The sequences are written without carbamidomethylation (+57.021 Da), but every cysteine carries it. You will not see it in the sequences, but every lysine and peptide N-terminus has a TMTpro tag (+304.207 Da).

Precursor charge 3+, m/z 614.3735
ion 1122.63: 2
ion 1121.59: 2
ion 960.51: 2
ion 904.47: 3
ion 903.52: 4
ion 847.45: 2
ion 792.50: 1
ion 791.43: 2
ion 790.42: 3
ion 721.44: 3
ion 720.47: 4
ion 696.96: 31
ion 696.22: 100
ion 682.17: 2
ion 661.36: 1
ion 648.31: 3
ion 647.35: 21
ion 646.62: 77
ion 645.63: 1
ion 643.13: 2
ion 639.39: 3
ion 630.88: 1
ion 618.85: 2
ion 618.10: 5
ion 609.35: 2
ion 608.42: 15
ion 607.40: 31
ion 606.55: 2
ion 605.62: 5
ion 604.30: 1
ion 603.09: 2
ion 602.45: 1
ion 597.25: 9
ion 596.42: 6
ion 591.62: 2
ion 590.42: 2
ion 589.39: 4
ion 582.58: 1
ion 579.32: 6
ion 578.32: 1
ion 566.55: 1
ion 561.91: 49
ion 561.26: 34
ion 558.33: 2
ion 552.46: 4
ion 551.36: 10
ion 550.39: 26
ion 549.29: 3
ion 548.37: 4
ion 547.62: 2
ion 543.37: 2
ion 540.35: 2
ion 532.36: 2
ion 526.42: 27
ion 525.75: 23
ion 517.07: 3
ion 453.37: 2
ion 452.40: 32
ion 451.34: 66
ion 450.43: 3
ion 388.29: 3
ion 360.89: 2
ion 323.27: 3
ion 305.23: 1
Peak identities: y1 451.34 | y2 550.39 | y3 607.40 | y4 720.47 | y7++ 526.42 | b5 790.42 | b6 903.52 | b7++ 525.75 | b8 1121.59 | b8++ 561.26 | b10++ 646.62 | b11++ 696.22 | y2-H2O 532.36 | y3-H2O 589.39 | y2 isotope 551.36 | y3 isotope 608.42 | y4 isotope 721.44
Peptide: EAGVELFAIGVK, probability 99%
Modified residues: only the fixed ones
Calculated monoisotopic mass: 1840.0955 Da
Precursor error: +1.7 ppm
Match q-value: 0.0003
Precursor neutral mass: 1840.099 Da

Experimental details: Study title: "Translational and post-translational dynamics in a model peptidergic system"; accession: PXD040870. Sample: Rattus norvegicus. Conditions of this sample: strain: Sprague Dawley; material: supraoptic nucleus (neuronal cell bodies); group: treatments mixed within TMT plex: control and 48 h water deprivation; fraction: 12. Digestion: trypsin. For these measurements the instrument was Orbitrap Fusion Lumos and fragmentation was done by CID. Low-resolution MS/MS; allow 0.5 m/z on fragment masses.